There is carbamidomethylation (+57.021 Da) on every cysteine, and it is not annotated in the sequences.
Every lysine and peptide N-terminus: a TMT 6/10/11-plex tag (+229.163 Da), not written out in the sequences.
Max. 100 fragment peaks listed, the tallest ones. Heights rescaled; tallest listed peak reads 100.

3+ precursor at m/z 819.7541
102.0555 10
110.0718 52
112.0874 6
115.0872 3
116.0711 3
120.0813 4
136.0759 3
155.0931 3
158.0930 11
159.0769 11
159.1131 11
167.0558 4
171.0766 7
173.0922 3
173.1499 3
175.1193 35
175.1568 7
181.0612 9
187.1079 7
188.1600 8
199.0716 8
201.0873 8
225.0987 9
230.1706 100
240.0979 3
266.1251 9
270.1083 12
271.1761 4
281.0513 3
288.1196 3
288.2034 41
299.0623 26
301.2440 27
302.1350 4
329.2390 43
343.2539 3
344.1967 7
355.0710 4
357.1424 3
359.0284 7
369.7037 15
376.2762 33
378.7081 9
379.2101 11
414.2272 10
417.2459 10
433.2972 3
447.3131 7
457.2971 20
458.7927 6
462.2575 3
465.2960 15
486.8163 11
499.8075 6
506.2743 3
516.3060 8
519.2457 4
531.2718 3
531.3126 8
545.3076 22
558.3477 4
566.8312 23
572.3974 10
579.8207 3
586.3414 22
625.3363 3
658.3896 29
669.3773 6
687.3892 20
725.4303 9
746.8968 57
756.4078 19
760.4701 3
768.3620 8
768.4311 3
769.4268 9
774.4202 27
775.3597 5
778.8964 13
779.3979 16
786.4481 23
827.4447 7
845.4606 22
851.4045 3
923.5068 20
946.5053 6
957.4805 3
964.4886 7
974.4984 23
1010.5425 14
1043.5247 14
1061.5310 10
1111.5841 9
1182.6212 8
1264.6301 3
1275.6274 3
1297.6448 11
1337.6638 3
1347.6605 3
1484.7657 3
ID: VQETSAESVDATSHQLQELR
Estimated probability: 99%
Alternatives: none in contention
PTMs: only the fixed ones
Theoretical neutral mass: 2456.2346 Da
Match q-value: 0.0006
Source protein: MORC family CW-type zinc finger protein 3 (Morc3, F7BJB9)
Position in protein: 684-703
Organism: Mus musculus
Identified fragments: 230.1706 [tag ion]; 110.0718 [imm H]; 329.2390 [b1]; 288.2034 [y2]; 175.1193 [y1]; 658.3896 [y5]; 774.4202 [b5]; 301.2440 [a1]; 974.4984 [b7]; 786.4481 [y6]; 545.3076 [y4]; 845.4606 [b6]; 586.3414 [b3]; 457.2971 [b2]; 923.5068 [y7]; 687.3892 [b4]; 756.4078 [b5-H2O]; 1043.5247 [b8-H2O]; 1010.5425 [y8]; 270.1083 [int(SAE-H2O)]; 159.1131 [int(SV-CO)]; 158.0930 [y1-NH3]; 159.0769 [int(SA)]; 1297.6448 [y11]; 379.2101 [int(HQL)]; 417.2459 [y3]; 102.0555 [imm E]; 1061.5310 [b8]; 266.1251 [int(HQ)]; 1111.5841 [y9]; 225.0987 [int(SH)]; 769.4268 [y6-NH3]; 1182.6212 [y10]; 201.0873 [int(AE)]; 187.1079 [int(SV)]; 827.4447 [b6-H2O]; 112.0874 [imm R-NH3]; 669.3773 [b4-H2O]; 946.5053 [a7]; 558.3477 [a3]; 271.1761 [y2-NH3]; 302.1350 [int(SVD)]; 462.2575 [y7++]; 1275.6274 [b10]; 288.1196 [int(SAE)]; 173.0922 [int(AT)]; 957.4805 [b7-NH3]; 768.4311 [y6-H2O]

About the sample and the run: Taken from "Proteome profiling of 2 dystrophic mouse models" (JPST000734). Sample from Mus musculus. The sample: strain: C57BL/6 background; material: tibialis anterior muscle; health: mixed: healthy and Duchenne muscular dystrophy models; time: 16 weeks of age; multiplexed genotypes: wild type, mdx, mdx52 (3 mice each); fraction: IEF fraction 37. Protein cleavage by trypsin. MS instrument: Q Exactive | fragmentation: HCD.